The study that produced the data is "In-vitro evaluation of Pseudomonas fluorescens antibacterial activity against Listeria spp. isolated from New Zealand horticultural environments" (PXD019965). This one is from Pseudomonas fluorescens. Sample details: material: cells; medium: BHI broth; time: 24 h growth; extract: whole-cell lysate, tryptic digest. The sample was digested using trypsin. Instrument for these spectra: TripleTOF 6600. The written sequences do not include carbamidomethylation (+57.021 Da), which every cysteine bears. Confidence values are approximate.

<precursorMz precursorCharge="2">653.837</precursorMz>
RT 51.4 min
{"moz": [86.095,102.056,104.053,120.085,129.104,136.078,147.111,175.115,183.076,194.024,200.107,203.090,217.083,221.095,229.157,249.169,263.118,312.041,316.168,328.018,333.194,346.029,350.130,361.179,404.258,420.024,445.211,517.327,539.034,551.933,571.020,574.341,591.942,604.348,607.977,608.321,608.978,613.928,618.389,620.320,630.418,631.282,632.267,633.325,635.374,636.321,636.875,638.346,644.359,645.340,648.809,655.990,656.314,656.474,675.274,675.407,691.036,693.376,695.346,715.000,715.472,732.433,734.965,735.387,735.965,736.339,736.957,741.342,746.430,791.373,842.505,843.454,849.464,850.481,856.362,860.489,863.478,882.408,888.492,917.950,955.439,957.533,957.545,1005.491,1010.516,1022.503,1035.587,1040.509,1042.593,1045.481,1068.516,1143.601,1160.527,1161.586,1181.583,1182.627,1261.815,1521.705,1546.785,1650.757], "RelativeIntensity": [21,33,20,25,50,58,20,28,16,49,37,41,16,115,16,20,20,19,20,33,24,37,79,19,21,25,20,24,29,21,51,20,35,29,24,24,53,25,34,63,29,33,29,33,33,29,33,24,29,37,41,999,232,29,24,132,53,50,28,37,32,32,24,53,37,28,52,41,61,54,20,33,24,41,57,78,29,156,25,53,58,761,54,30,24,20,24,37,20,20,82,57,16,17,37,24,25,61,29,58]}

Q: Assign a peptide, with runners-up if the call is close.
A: YGEPNAGTLSAVK, probability 0.99

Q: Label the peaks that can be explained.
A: 147.111: y1, 404.258: y4, 517.327: y5, 618.389: y6, 675.407: y7, 746.430: y8, 860.489: y9, 957.533: y10, 1143.601: y12, 221.095: b2, 350.130: b3, 632.267: b6, 129.104: y1-H2O, 229.157: y2-NH3, 843.454: y9-NH3, 86.095: immonium L/I, 102.056: immonium E, 136.078: immonium Y

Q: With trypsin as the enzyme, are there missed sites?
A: No.

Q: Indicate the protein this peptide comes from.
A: L-cysteate sulfo-lyase (C6Y56_01205, A0A7Z3C0K6), residues 268 to 280 (shared; other genes: 7).